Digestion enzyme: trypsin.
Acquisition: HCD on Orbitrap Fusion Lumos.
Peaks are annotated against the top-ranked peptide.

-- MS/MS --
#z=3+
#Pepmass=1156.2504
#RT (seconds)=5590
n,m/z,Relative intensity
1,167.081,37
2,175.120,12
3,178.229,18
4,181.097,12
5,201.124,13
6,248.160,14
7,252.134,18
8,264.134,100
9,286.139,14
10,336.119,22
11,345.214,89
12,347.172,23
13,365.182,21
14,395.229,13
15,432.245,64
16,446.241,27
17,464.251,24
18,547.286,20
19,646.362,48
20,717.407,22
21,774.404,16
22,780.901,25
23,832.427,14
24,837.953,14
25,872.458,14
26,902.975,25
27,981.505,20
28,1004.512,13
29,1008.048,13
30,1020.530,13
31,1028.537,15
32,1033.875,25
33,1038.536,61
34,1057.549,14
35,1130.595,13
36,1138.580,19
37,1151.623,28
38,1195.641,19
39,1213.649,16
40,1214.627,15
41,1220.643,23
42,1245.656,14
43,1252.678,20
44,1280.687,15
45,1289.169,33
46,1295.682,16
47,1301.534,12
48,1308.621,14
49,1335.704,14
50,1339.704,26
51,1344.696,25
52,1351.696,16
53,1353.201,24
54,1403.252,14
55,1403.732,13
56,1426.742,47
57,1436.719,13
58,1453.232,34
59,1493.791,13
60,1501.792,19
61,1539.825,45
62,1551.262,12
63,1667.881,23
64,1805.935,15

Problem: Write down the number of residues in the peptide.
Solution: 33 residues long.

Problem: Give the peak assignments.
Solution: 248.16 y(2)+ | 345.21 y(3)+ | 432.25 y(4)+ | 717.41 y(7)+ | 1038.54 y(10)+ | 1151.62 y(11)+ | 1252.68 y(12)+ | 1339.70 y(13)+ | 1426.74 y(14)+ | 1539.83 y(15)+ | 1667.88 y(16)+ | 902.98 y(17)++ | 1008.05 y(19)++ | 1138.58 y(22)++ | 1245.66 y(24)++ | 1289.17 y(25)++ | 1353.20 y(26)++ | 1501.79 y(29)++ | 1033.88 y(30)+++ | 201.12 b(2)+ | 1020.53 y(10)-H2O+ | 1344.70 y(26)-NH3++ | 464.25 b(5)-H3PO4+ | 286.14 int. SPT | 395.23 int. PPTV

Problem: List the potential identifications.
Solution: VTS[+79.9663]PPTVQSTISSSPIHQLSSTIGTYATLSPTK
Match probability: 0.90
Alternative assignments: n/a